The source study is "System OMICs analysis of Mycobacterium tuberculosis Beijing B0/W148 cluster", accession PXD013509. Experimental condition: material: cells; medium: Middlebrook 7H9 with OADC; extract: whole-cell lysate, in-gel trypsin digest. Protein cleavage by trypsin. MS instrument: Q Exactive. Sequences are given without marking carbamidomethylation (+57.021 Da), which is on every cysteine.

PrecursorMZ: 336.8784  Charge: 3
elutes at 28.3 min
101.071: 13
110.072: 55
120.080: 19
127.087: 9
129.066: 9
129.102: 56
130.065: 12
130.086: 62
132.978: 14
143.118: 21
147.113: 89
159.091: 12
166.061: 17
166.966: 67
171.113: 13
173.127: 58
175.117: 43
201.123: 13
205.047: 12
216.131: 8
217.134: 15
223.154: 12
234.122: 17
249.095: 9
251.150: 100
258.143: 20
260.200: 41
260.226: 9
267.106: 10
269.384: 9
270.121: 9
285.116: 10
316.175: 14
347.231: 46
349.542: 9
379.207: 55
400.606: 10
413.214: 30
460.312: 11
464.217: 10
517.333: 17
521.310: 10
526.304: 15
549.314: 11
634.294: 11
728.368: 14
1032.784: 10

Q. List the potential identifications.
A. LHQLGLSLK, probability 99%

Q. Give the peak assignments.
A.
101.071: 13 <Q immonium>
110.072: 55 <H immonium>
120.080: 19 <n/a>
127.087: 9 <n/a>
129.066: 9 <n/a>
129.102: 56 <y_1-H2O>
130.065: 12 <n/a>
130.086: 62 <y_1-NH3>
132.978: 14 <n/a>
143.118: 21 <int. LG-CO>
147.113: 89 <y_1>
159.091: 12 <n/a>
166.061: 17 <n/a>
166.966: 67 <n/a>
171.113: 13 <int. LG>
173.127: 58 <int. LS-CO>
175.117: 43 <n/a>
201.123: 13 <int. LS>
205.047: 12 <n/a>
216.131: 8 <n/a>
217.134: 15 <n/a>
223.154: 12 <a_2>
234.122: 17 <n/a>
249.095: 9 <n/a>
251.150: 100 <b_2>
258.143: 20 <int. GLS>
260.200: 41 <y_2>
260.226: 9 <n/a>
267.106: 10 <n/a>
269.384: 9 <n/a>
270.121: 9 <n/a>
285.116: 10 <n/a>
316.175: 14 <n/a>
347.231: 46 <y_3>
349.542: 9 <n/a>
379.207: 55 <b_3>
400.606: 10 <n/a>
413.214: 30 <n/a>
460.312: 11 <y_4>
464.217: 10 <n/a>
517.333: 17 <y_5>
521.310: 10 <n/a>
526.304: 15 <n/a>
549.314: 11 <b_5>
634.294: 11 <n/a>
728.368: 14 <n/a>
1032.784: 10 <n/a>

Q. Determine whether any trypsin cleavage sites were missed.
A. Zero.

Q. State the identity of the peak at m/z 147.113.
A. Ion y_1 is the peak at m/z 147.113: the last residue (K), charge 1+.

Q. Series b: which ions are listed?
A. b2, b3 and b5.